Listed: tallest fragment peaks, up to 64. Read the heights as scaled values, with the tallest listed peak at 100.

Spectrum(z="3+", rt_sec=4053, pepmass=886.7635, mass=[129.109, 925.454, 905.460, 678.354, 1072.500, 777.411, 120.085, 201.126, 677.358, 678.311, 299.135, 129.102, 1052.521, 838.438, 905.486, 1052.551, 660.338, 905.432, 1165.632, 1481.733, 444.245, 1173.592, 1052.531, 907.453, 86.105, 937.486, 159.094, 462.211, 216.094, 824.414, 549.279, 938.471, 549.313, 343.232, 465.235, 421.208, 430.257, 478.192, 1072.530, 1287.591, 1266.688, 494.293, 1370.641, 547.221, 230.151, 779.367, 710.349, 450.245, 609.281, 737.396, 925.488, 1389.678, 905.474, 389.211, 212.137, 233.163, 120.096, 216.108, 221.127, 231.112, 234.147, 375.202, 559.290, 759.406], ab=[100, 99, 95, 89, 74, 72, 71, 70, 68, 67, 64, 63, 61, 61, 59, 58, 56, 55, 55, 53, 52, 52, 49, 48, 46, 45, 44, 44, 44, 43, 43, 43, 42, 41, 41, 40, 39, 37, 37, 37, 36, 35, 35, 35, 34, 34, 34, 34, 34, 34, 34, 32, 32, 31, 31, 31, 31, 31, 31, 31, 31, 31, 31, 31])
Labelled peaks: 129.102 -> y1-18, 201.126 -> a2, 230.151 -> y2-64, 375.202 -> int FVQ, 389.211 -> b7^2, 421.208 -> int SSFV, 444.245 -> b4, 660.338 -> b6-18, 678.354 -> b6, 759.406 -> b7-18, 777.411 -> b7, 824.414 -> y7-18, 905.474 -> b8, 925.454 -> y8-18, 937.486 -> b17^2, 1052.551 -> b9, 1165.632 -> b10, 1266.688 -> b11
Top hit: DIKSSFVQFLTNTFSTGSYQLM(ox)K
Estimated probability: 0.90
Not ruled out: none close
Mods: oxidation on M22 | Share of listed intensity explained: 31% | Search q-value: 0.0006 | Residues whose order the peaks leave open: D1-S4, S5-F6, N12-G17, S18-K23

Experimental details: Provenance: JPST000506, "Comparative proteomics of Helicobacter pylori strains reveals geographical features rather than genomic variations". Sample details: organism: Helicobacter pylori. Protease: trypsin.